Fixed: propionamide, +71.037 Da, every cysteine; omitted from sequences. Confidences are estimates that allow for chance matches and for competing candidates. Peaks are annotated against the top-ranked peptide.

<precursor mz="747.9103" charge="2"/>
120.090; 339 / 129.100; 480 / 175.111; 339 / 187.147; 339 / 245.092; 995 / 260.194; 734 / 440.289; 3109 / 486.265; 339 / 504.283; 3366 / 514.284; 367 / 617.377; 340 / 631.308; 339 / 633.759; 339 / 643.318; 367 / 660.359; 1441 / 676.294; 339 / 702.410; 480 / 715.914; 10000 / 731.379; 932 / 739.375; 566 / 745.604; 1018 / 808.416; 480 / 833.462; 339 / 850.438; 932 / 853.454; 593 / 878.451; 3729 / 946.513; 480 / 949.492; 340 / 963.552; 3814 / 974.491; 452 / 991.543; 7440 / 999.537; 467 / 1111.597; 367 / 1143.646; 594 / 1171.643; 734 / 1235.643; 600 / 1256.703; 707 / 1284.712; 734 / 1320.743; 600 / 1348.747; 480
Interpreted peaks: 260.194 = y2; 504.283 = y4; 617.377 = y5; 1111.597 = y9; 660.359 = b5; 731.379 = b6; 878.451 = b7; 991.543 = b8; 1235.643 = b10; 440.289 = y4-CH4SO; 946.513 = y8-H2O; 514.284 = b4-NH3; 643.318 = b5-NH3; 974.491 = b8-NH3; 1284.712 = b11-CH4SO; 963.552 = a8; 715.914 = precursor-CH4SO^2
Candidates: {"RLNFEAFLPM[Oxidation]LK": "99%"}
Modifications: oxidation on M10
Error: -0.3 ppm
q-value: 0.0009
Observed mass: 1493.806 Da

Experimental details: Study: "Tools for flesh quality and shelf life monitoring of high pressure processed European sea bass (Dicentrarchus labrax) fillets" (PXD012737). Sample from Dicentrarchus labrax. Protein digestion was performed with trypsin. Spectra from TripleTOF 5600.